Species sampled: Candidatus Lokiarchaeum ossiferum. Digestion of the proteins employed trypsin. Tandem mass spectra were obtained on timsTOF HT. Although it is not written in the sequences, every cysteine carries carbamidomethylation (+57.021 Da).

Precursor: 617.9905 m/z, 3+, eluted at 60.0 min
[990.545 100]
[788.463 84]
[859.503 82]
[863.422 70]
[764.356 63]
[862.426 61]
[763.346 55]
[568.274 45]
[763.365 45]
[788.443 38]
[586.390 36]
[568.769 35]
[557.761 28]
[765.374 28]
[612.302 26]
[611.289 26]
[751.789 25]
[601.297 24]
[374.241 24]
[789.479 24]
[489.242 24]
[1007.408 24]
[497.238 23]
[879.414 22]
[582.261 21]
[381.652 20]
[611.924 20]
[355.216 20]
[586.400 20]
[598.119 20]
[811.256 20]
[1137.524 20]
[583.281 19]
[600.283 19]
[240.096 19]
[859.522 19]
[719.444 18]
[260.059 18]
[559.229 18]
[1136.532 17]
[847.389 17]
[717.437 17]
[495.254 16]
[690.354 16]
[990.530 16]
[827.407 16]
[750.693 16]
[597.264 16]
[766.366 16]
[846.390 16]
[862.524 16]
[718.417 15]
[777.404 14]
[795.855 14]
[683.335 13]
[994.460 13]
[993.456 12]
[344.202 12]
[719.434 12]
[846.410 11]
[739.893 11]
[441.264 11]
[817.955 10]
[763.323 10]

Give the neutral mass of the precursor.
1850.950 Da, found by subtracting 1.00728 from the m/z and multiplying the difference by 3.

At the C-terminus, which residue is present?
Lysine, symbol K.

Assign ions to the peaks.
* 344.202 = int. MVI
* 374.241 = y3
* 497.238 = b8++
* 568.274 = b10++
* 586.390 = y5
* 600.283 = b5
* 683.335 = b12++
* 717.437 = y6
* 763.346 = b6
* 788.463 = y7
* 859.503 = y8
* 862.426 = b7
* 990.545 = y9
* 993.456 = b8
* 994.460 = b8 13C

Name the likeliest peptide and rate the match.
1. RPTMNYVMAAMVILNK [firm]

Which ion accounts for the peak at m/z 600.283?
m/z 600.283, ion b5, the first 5 residues (RPTMN), charge 1+.

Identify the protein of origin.
DNA/RNA-binding protein Alba (albA, A0ABY6HSQ8), residues 32 to 47.